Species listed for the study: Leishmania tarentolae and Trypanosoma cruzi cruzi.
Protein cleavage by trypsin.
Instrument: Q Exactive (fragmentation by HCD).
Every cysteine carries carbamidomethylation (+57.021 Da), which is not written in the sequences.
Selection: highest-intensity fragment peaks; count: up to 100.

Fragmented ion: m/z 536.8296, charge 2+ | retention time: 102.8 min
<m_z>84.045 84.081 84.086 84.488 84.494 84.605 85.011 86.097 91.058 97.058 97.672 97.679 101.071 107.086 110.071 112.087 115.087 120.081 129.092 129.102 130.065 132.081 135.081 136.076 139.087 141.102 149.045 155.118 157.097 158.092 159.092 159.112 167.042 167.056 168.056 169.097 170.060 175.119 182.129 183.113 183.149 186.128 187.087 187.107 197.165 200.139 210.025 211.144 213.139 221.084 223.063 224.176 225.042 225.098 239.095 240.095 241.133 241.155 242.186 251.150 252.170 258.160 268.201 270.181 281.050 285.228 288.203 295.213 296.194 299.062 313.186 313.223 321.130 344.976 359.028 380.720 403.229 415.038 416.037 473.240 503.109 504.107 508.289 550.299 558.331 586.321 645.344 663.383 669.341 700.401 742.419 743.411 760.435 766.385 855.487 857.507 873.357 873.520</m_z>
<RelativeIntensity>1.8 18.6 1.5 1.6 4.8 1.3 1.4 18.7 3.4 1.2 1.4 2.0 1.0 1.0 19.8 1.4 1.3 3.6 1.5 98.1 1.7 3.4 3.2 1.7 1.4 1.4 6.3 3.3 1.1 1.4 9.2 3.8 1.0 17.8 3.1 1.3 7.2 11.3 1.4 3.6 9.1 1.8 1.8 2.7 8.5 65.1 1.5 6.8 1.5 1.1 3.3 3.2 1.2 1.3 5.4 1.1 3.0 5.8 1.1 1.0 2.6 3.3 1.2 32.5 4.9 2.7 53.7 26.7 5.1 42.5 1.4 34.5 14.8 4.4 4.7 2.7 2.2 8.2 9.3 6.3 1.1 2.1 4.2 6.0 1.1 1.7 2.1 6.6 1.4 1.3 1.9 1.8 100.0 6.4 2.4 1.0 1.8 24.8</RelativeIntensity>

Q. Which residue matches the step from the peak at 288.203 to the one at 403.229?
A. The spacing of 115.026 matches aspartate (D), whose residue mass is 115.027.

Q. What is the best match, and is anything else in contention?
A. AKLPLFDLR (confidence 99%)

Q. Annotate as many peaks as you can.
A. 175.119 = y1, 288.203 = y2, 403.229 = y3, 550.299 = y4, 663.383 = y5, 760.435 = y6, 380.720 = y6^2+, 873.520 = y7, 200.139 = b2, 313.223 = b3, 158.092 = y1-NH3, 742.419 = y6-H2O, 743.411 = y6-NH3, 182.129 = b2-H2O, 183.113 = b2-NH3, 295.213 = b3-H2O, 296.194 = b3-NH3, 285.228 = a3, 183.149 = int(LP-CO), 211.144 = int(LP), 242.186 = int(KL), 473.240 = int(PLFD), 586.321 = int(PLFDL), 84.081 = imm. K-NH3, 86.097 = imm. L/I, 112.087 = imm. R-NH3, 120.081 = imm. F

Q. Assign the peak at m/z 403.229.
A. m/z 403.229: y3, the last 3 residues (DLR), charge 1+.

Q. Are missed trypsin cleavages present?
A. 1 missed, following K2.

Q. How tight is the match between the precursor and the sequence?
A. Computed m/z 536.8293, giving +0.5 ppm error.

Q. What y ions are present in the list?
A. y1, y2, y3, y4, y5, y6 and y7.